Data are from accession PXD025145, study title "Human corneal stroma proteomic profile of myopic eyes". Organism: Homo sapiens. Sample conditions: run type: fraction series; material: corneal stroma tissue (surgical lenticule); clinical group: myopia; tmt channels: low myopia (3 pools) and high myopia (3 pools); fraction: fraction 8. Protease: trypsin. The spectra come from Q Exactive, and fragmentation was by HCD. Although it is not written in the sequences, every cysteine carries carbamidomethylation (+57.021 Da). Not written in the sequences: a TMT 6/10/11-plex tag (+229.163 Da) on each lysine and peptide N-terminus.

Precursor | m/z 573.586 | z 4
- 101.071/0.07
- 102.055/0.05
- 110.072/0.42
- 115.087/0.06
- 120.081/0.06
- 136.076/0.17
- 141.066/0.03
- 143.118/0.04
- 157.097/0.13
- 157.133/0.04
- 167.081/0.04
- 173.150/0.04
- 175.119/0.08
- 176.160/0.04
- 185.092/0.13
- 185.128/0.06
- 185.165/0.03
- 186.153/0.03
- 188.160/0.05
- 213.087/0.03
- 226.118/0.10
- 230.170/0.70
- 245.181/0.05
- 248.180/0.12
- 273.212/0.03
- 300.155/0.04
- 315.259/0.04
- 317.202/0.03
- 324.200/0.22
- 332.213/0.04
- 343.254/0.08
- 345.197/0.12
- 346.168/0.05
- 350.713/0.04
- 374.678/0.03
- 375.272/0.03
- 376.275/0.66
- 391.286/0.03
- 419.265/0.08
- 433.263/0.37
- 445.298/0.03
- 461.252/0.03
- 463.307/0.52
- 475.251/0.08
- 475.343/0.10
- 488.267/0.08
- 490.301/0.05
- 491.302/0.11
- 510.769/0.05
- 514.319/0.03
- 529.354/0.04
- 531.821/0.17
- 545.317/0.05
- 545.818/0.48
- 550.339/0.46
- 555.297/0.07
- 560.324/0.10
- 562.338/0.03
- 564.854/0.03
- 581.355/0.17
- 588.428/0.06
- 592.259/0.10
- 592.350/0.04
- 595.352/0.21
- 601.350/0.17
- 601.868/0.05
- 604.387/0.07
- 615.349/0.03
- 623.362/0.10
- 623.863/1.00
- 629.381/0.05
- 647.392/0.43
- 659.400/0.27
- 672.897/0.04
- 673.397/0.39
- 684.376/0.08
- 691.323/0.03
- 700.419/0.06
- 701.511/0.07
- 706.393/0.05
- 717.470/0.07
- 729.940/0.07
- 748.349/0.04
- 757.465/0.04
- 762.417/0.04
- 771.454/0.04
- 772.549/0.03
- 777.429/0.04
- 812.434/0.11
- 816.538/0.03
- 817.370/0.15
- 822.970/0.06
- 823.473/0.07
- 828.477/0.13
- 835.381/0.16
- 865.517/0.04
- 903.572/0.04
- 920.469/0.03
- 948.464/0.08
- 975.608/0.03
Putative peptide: DYKPQVGVIADPSSK
Posterior probability: 99%
Formula: C95[13C]12H174N21[15N]3O30; Calculated mass: 2290.3141 Da; Share of listed intensity explained: 60%; Cleavages seen: 12 of 14; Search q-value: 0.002; Protein: Collagen alpha-1(XII) chain (COL12A1, Q99715); Residues: 2603-2617; Precursor neutral mass: 2290.315 Da
Peaks accounted for: {"y1": 376.275, "y2": 463.307, "y3": 550.339, "y4": 647.392, "y4++": 324.200, "y5": 762.417, "y10++": 601.350, "b1": 345.197, "b3": 865.517, "b3++": 433.263, "b5++": 545.818, "b6++": 595.352, "b7++": 623.863, "b8++": 673.397, "b9++": 729.940, "b11++": 822.970, "y2-H2O": 445.298, "y4-H2O": 629.381, "y10-H2O++": 592.350, "b7-NH3++": 615.349, "a1": 317.202, "internal VG": 157.097, "internal IA-CO": 157.133, "internal PS-H2O": 167.081, "internal PS": 185.092, "internal IA": 185.128, "internal DP": 213.087, "internal PQ": 226.118, "internal IAD": 300.155, "immonium Q": 101.071, "immonium Y": 136.076, "tag ion": 230.170, "b11++ 13C": 823.473}